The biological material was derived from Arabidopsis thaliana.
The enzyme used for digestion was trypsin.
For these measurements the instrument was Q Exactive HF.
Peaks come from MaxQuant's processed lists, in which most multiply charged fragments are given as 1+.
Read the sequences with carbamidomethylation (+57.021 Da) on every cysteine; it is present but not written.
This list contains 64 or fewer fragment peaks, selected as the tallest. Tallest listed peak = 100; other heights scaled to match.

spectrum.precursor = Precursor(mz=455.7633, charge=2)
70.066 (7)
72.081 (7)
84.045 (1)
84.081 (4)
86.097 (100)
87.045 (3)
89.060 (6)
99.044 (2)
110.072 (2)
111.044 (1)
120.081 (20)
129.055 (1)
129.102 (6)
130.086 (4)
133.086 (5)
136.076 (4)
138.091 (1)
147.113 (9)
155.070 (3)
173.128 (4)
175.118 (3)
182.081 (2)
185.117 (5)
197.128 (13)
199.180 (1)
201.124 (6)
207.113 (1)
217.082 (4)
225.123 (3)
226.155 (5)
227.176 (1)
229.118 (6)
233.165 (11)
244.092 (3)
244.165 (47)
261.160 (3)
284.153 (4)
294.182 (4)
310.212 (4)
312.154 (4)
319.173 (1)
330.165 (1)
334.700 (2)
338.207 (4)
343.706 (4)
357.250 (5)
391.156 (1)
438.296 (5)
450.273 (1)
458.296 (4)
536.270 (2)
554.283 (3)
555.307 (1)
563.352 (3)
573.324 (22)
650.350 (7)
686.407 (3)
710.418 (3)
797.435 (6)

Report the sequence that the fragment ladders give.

For the precursor at m/z 455.7633 in charge state 2+, the neutral mass is 909.512 Da.

The y-ion series, read from the C-terminus, with a start of 19.018 (water plus a proton):
y1 147.113: +128.095 = K
y2 244.165: +97.052 = P
y3 357.250: +113.085 = L/I
y4 458.296: +101.046 = T
y5 573.324: +115.028 = D
y6 686.407: +113.083 = L/I
From the last y ion to the intact peptide (MH+): 224.11 = a gap (residues unknown)

b ions in order from the N-terminus, measured from a proton (1.007):
b(n) 225.123: +224.116 = a gap (residues unknown)
b(n) 338.207: +113.084 = L/I
b(n) 554.283: +216.076 = maybe D + T, or E + S; order not shown
Last b ion to MH+ minus water: 338.23 = a gap (residues unknown)

That gives [224.116]LDTLPK; these steps do not settle the rest. L is written for L/I.

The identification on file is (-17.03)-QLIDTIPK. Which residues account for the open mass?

224.116 = (-17.03)-QL (calculated 224.116)
Calculated mass 909.517 Da; observed 909.512 Da.

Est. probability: 90%
Explained peaks: 70.066: imm(P); 84.045: a1; 84.081: imm(K-NH3); 86.097: imm(L/I); 129.102: y1-H2O; 130.086: y1-NH3; 147.113: y1; 197.128: a2; 199.180: int LI-CO; 201.124: int ID-CO; 207.113: b2-H2O; 217.082: int DT; 225.123: b2; 226.155: y2-H2O; 227.176: int LI; 229.118: int ID; 244.165: y2; 310.212: a3; 312.154: int IDT-H2O; 330.165: int IDT; 334.700: y6-H2O^2+; 338.207: b3; 343.706: y6^2+; 357.250: y3; 458.296: y4; 536.270: b5-H2O; 554.283: b5; 573.324: y5; 686.407: y6